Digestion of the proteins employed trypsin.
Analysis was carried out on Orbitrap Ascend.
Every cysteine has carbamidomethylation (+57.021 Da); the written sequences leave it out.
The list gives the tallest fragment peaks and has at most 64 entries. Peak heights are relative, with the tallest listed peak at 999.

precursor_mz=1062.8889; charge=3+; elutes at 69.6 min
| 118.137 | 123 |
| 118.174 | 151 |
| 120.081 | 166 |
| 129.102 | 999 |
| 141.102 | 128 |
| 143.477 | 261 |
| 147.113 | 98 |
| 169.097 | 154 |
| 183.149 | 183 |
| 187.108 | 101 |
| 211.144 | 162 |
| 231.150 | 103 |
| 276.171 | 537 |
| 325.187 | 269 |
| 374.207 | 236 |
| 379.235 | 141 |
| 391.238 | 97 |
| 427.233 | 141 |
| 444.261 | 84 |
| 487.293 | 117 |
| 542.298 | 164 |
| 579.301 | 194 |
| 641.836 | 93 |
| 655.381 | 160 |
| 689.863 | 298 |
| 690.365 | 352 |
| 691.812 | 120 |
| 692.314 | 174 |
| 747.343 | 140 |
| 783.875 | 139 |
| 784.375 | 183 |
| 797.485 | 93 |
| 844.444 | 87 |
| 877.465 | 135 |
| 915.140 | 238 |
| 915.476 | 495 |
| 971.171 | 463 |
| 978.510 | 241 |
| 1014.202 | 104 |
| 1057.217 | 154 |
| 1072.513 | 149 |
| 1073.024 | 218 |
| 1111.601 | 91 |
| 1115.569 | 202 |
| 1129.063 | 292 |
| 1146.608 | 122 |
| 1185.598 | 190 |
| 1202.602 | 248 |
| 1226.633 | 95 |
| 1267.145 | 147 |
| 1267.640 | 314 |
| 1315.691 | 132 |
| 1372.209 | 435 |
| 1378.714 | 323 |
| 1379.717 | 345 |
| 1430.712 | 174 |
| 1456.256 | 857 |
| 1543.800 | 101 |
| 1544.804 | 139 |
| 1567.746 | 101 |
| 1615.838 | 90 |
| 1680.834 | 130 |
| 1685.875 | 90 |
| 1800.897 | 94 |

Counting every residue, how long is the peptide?
The peptide is 29 residues long.

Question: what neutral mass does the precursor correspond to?
A neutral mass of 3185.645 Da follows from (m/z − 1.00728) × 3.

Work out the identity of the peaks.
129.102	y1-H2O
1456.256	y27(2+)
276.171	b2
971.171	y27(3+)
1372.209	y25(2+)
1267.640	y23(2+) M+1
1129.063	y21(2+)
1202.602	y11
978.510	y9
374.207	y3-NH3
1073.024	y20(2+) M+1
1115.569	y10
579.301	y5
1185.598	y22(2+)
1430.712	y13
120.081	imm(F)
542.298	int PAPLY
655.381	int PAPLYI
1057.217	parent-NH3(3+)
1072.513	y20(2+)
1267.145	y23(2+)
379.235	int PAPL
427.233	b4-NH3
1544.804	y14 M+1
877.465	y8
1315.691	y12
1146.608	b21-H2O(2+)
487.293	int PLYI
1543.800	y14
147.113	y1
391.238	y3
1800.897	y17
1685.875	y16
444.261	b4

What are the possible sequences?
FKPAPLYILDEVDAALDLSHTANIGMMIK (very high)